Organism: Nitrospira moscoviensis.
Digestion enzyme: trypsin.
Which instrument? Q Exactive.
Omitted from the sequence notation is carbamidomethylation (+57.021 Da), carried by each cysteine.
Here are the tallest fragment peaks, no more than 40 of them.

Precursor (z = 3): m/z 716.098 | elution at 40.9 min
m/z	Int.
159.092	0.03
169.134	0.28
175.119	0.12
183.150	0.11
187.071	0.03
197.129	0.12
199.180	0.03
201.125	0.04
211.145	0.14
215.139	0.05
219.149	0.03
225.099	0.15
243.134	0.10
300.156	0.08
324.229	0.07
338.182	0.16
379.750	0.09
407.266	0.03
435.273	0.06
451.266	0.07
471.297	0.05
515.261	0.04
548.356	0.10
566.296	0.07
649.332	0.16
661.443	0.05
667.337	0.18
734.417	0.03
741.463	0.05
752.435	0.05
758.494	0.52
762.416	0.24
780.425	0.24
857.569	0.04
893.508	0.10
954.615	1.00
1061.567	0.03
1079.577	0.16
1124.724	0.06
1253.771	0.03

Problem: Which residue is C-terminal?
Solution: Arginine (R)

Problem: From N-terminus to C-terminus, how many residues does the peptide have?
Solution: The peptide has 19 residues.

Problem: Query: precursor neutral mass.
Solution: Evaluating 3 × (m/z − 1.00728) gives 2145.272 Da.

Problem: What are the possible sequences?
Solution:
#1 SHLLDTILEGLPVPLIFIR [0.99]

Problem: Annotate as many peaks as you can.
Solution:
y_8: 954.615
y_6: 758.494
int(PV-CO): 169.134
b_7-H2O: 762.416
b_7: 780.425
b_6: 667.337
b_3: 338.182
b_6-H2O: 649.332
b_10: 1079.577
b_2: 225.099
int(LP): 211.145
int(PV): 197.129
y_1: 175.119
int(LP-CO): 183.150
b_8: 893.508
int(LE): 243.134
y_4: 548.356
y_6 2+: 379.750
int(LEG): 300.156
b_5: 566.296
b_4: 451.266
int(PLI): 324.229
y_3: 435.273
y_10: 1124.724
int(PLIF): 471.297
int(TI): 215.139
a_7: 752.435
y_5: 661.443
y_6-NH3: 741.463
y_7: 857.569
b_10-H2O: 1061.567
int(LPVP): 407.266
int(EG): 187.071
y_11: 1253.771
b_14-H2O 2+: 734.417

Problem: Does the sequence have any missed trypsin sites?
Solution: No site was missed.

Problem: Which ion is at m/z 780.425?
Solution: At m/z 780.425 the ion is b_7, which denotes the first 7 residues (SHLLDTI), charge 1+.

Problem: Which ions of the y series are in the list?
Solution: y1, y3, y4, y5, y6, y7, y8, y10 and y11.